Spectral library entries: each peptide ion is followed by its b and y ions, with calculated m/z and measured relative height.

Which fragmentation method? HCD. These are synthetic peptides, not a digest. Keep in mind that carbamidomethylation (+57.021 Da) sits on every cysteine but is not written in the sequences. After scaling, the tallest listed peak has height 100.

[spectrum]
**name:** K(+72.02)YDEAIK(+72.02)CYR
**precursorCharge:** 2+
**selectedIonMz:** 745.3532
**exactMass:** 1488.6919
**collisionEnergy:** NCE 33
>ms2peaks
175.119 (100) = y1,
338.182 (33) = y2,
364.187 (53) = b2,
479.214 (62) = b3,
608.256 (17) = b4

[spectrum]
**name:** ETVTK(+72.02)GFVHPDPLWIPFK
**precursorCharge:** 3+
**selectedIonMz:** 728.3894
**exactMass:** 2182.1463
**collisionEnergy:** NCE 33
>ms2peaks
147.113 (15) = y1,
231.098 (13) = b2,
294.181 (15) = y2,
316.169 (2) = b5++,
330.166 (2) = b3,
391.234 (100) = y3,
402.244 (2) = y6++,
431.214 (2) = b4,
450.771 (4) = y7++,
504.318 (12) = y4,
556.811 (2) = y9++,
625.340 (9) = y10++,
688.351 (3) = b6,
690.397 (4) = y5,
748.408 (2) = y12++,
776.919 (18) = y13++,
876.977 (12) = y14++,
900.534 (26) = y7,
927.501 (16) = y15++,
977.035 (4) = y16++,
1015.561 (3) = y8,
1112.614 (34) = y9,
1249.673 (11) = y10,
1348.741 (1) = y11,
1552.831 (2) = y13

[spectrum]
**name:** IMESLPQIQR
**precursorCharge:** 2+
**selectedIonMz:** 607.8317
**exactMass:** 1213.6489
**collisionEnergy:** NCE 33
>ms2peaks
175.119 (15) = y1,
245.132 (18) = b2,
303.178 (5) = y2,
321.190 (7) = y5++,
374.174 (4) = b3,
416.262 (4) = y3,
461.206 (6) = b4,
544.320 (5) = y4,
574.291 (1) = b5,
641.373 (100) = y5,
754.457 (11) = y6,
841.489 (39) = y7,
970.532 (73) = y8,
1040.544 (1) = b9,
1101.572 (19) = y9

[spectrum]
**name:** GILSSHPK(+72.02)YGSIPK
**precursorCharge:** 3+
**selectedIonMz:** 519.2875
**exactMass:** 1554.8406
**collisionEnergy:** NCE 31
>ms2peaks
147.113 (28) = y1,
171.113 (18) = b2,
179.128 (1) = y3++,
244.166 (36) = y2,
251.155 (4) = y5++,
284.197 (3) = b3,
444.282 (3) = y4,
481.271 (4) = y8++,
501.303 (100) = y5,
549.801 (5) = y9++,
593.317 (2) = y10++,
595.320 (1) = b6,
636.833 (9) = y11++,
664.366 (2) = y6,
693.375 (16) = y12++,
705.375 (3) = b13++,
864.483 (1) = y7,
892.489 (1) = b8,
961.535 (12) = y8

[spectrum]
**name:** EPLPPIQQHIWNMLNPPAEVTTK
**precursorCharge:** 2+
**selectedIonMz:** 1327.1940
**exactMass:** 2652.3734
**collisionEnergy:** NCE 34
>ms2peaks
248.160 (11) = y2,
349.208 (21) = y3,
448.277 (10) = y4,
745.409 (21) = y7,
842.462 (100) = y8,
956.505 (16) = y9

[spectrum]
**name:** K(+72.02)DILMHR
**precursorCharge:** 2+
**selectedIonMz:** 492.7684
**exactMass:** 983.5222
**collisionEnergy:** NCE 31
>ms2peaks
175.119 (73) = y1,
278.655 (2) = y4++,
312.178 (56) = y2,
316.150 (99) = b2,
335.197 (9) = y5++,
337.183 (1) = b5++,
392.710 (2) = y6++,
405.713 (1) = b6++,
429.234 (62) = b3,
443.218 (79) = y3,
542.318 (8) = b4,
556.302 (91) = y4,
669.386 (91) = y5,
673.359 (3) = b5,
784.413 (100) = y6,
810.418 (5) = b6

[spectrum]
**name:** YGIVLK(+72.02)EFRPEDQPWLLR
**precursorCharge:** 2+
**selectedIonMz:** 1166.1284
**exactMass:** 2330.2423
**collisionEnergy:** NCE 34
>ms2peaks
175.119 (61) = y1,
221.092 (11) = b2,
288.203 (10) = y2,
334.176 (21) = b3,
401.287 (8) = y3,
433.245 (8) = b4,
546.329 (7) = b5,
684.419 (16) = y5,
728.888 (7) = y11++,
793.410 (14) = y12++,
812.478 (100) = y6,
927.505 (11) = y7,
1153.600 (34) = y9,
1178.657 (11) = b9,
1519.779 (81) = b12,
1647.838 (12) = b13

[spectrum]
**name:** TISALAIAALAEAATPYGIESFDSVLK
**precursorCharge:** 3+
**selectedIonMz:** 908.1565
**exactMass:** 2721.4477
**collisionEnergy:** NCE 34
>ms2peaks
147.113 (18) = y1,
215.139 (45) = b2,
260.197 (18) = y2,
302.171 (9) = b3,
373.208 (13) = b4,
446.297 (18) = y4,
486.292 (7) = b5,
557.329 (16) = b6,
561.324 (10) = y5,
677.848 (16) = y12++,
708.393 (12) = y6,
795.425 (19) = y7,
812.488 (15) = b9,
924.467 (28) = y8,
1037.551 (8) = y9,
1094.573 (45) = y10,
1257.636 (18) = y11,
1354.689 (100) = y12,
1455.737 (14) = y13,
1526.774 (8) = y14,
1597.811 (8) = y15

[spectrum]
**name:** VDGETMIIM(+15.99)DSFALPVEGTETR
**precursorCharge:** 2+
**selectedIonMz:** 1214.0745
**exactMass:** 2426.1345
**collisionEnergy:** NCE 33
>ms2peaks
175.119 (32) = y1,
272.124 (11) = b3,
276.167 (26) = y2,
563.278 (18) = y5,
692.321 (18) = y6,
888.442 (100) = y8,
1001.526 (27) = y9,
1072.563 (18) = y10,
1219.632 (15) = y11,
1306.664 (26) = y12,
1421.691 (15) = y13,
1681.810 (14) = y15

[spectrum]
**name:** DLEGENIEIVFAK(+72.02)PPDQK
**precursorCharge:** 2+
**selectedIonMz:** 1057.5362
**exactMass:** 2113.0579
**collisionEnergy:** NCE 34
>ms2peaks
147.113 (2) = y1,
229.118 (6) = b2,
275.171 (3) = y2,
358.161 (4) = b3,
390.198 (2) = y3,
415.182 (2) = b4,
487.251 (9) = y4,
544.225 (2) = b5,
584.304 (100) = y5,
658.268 (3) = b6,
771.352 (5) = b7,
784.420 (10) = y6,
855.457 (4) = y7,
900.395 (3) = b8,
1002.525 (7) = y8,
1013.479 (1) = b9,
1101.594 (6) = y9,
1112.547 (1) = b10,
1214.678 (3) = y10,
1343.721 (3) = y11

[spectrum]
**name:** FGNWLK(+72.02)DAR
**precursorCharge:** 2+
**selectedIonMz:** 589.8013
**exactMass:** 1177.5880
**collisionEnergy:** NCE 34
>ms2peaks
175.119 (31) = y1,
205.097 (23) = b2,
246.156 (94) = y2,
281.153 (1) = y4++,
319.140 (32) = b3,
337.695 (1) = y5++,
361.183 (25) = y3,
430.735 (4) = y6++,
487.756 (1) = y7++,
505.219 (4) = b4,
561.299 (83) = y4,
618.303 (2) = b5,
674.383 (100) = y5,
860.462 (60) = y6,
974.505 (25) = y7,
1031.527 (48) = y8